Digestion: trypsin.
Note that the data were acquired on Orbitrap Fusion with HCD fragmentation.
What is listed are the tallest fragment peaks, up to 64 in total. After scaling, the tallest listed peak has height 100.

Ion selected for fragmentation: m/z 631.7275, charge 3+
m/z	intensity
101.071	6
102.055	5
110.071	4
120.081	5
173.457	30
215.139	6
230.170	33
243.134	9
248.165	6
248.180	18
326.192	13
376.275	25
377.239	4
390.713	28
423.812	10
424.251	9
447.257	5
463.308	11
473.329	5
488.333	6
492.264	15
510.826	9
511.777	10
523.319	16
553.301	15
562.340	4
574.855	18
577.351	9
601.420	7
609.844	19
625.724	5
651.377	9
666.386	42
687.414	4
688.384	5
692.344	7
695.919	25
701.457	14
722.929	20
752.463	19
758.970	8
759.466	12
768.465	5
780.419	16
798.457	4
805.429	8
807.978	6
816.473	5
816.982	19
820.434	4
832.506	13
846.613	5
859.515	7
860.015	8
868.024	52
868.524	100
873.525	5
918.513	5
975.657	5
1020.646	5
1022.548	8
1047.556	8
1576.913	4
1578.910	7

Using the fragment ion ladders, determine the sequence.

With m/z 631.7275 and charge 3+, the precursor has a neutral mass of 1892.161 Da.

The y series is read from the C-terminus and starts from water plus a proton (19.018):
y1 376.275: +357.257 = K(+229.16)
y3 846.613: +470.338 = a gap consistent with K(+229.16) + L/I
y4 975.657: +129.044 = E
Spacing between the final y ion and MH+: 917.51 = an unresolved gap

For the b series, read from the N-terminus and start from a proton (1.007):
b1 377.239: +376.232 = F with the terminal +229.16
b2 492.264: +115.025 = D
b4 692.344: +200.080 = a gap consistent with A + E
b5 805.429: +113.085 = L/I
b6 918.513: +113.084 = L/I
b7 1047.556: +129.043 = E
Spacing between the final b ion and MH+ minus water: 827.60 = an unresolved gap

These steps get as far as [+229.1629]-FD<gap 200.080>LLE<gap 470.338>K[+229.1629], leaving the gaps open. L = Leu or Ile.

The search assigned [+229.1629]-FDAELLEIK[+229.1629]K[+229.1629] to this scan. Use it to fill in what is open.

200.080 Da is AE, whose residues add up to 200.080.
470.338 Da is IK[+229.1629], whose residues add up to 470.342.
Whole peptide: calculated 1892.159 Da, measured 1892.161.

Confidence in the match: very high, 99%
Ions assigned: 102.055 [E immonium], 120.081 [F immonium], 230.170 [intact tag], 376.275 [y1], 377.239 [b1], 423.812 [y3(2+)], 488.333 [y4(2+)], 492.264 [b2], 601.420 [y6(2+)], 625.724 [precursor-H2O(3+)], 692.344 [b4], 701.457 [y8(2+)], 758.970 [y9(2+)], 759.466 [y9(2+) M+1], 805.429 [b5], 846.613 [y3], 918.513 [b6], 975.657 [y4], 1047.556 [b7]